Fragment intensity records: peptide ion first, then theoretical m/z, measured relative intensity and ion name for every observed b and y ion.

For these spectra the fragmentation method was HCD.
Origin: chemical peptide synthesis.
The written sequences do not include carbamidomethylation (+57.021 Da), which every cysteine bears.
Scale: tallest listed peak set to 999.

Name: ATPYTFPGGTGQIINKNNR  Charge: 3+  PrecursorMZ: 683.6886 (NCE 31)
173.092	50	b2
175.119	20	y1
403.205	40	y3
531.300	10	y4
607.834	30	y11^2+
636.344	70	y12^2+
645.343	110	y5
684.871	999	y13^2+
758.405	270	y14^2+
808.929	190	y15^2+
871.511	40	y7
890.460	60	y16^2+
938.987	70	y17^2+
989.511	40	y18^2+
999.569	10	y8
1056.591	10	y9
1271.682	10	y12
1368.734	40	y13

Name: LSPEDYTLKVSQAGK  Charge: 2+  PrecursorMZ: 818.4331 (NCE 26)
201.123	15	b2
204.134	30	y2
275.171	30	y3
490.262	45	y5
589.330	30	y6
605.327	30	y11^2+
717.425	45	y7
718.375	999	y13^2+
761.891	166	y14^2+
830.509	30	y8
931.557	61	y9
1094.620	30	y10
1209.647	30	y11
1435.743	30	y13

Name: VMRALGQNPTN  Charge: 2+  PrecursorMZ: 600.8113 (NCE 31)
133.061	150	y1
231.116	10	b2
234.108	80	y2
331.161	549	y3
378.713	20	b7^2+
387.217	50	b3
435.734	130	b8^2+
445.204	100	y4
458.254	40	b4
484.261	40	b9^2+
534.785	70	b10^2+
571.338	170	b5
628.360	50	b6
630.284	20	y6
756.419	270	b7
870.461	999	b8
970.506	30	y9
1068.562	80	b10

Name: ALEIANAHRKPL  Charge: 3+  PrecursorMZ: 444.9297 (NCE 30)
132.102	90	y1
185.128	300	b2
229.155	260	y2
314.171	70	b3
357.250	30	y3
361.227	30	y6^2+
418.248	120	y7^2+
453.767	430	y8^2+
510.309	490	y9^2+
513.351	80	y4
574.830	999	y10^2+
631.372	150	y11^2+
650.410	130	y5
721.447	70	y6
835.490	70	y7
906.527	110	y8

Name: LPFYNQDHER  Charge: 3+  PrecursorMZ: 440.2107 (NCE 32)
175.119	370	y1
211.144	80	b2
221.114	140	y3^2+
278.627	40	y4^2+
304.162	240	y2
342.657	20	y5^2+
358.213	20	b3
399.678	380	y6^2+
441.220	799	y3
481.210	859	y7^2+
554.744	829	y8^2+
556.247	450	y4
603.270	230	y9^2+
684.306	410	y5
798.349	999	y6
961.412	629	y7
1108.481	230	y8

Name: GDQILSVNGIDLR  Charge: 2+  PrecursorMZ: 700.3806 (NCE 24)
173.056	60	b2
175.119	50	y1
288.203	190	y2
301.114	809	b3
403.230	150	y3
414.198	539	b4
493.785	10	y9^2+
516.314	30	y4
527.282	250	b5
550.327	10	y10^2+
573.336	190	y5
614.314	80	b6
614.356	20	y11^2+
687.378	460	y6
713.383	40	b7
786.447	270	y7
827.426	10	b8
873.479	999	y8
884.447	10	b9
986.563	779	y9
997.531	10	b10
1099.647	130	y10

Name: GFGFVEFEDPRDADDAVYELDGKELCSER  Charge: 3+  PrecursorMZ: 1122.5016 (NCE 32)
175.119	110	y1
205.097	120	b2
262.119	230	b3
304.162	50	y2
391.194	40	y3
409.187	130	b4
489.737	90	y8^2+
508.255	80	b5
547.251	70	y9^2+
551.224	90	y4
603.793	80	y10^2+
637.298	60	b6
664.308	140	y5
668.314	70	y11^2+
749.846	130	y12^2+
793.351	210	y6
834.898	50	y14^2+
849.358	20	b15^2+
884.876	40	b16^2+
892.412	20	y15^2+
913.409	20	b8
921.446	40	y7
978.467	410	y8
1028.436	40	b9
1093.494	280	y9
1169.534	999	y20^2+
1206.578	190	y10
1291.569	20	y22^2+
1335.621	140	y11
1365.103	60	y23^2+
1429.625	80	y24^2+
1479.159	70	y25^2+
1498.684	140	y12
1581.204	30	y27^2+
1783.817	20	y15
1867.813	30	b17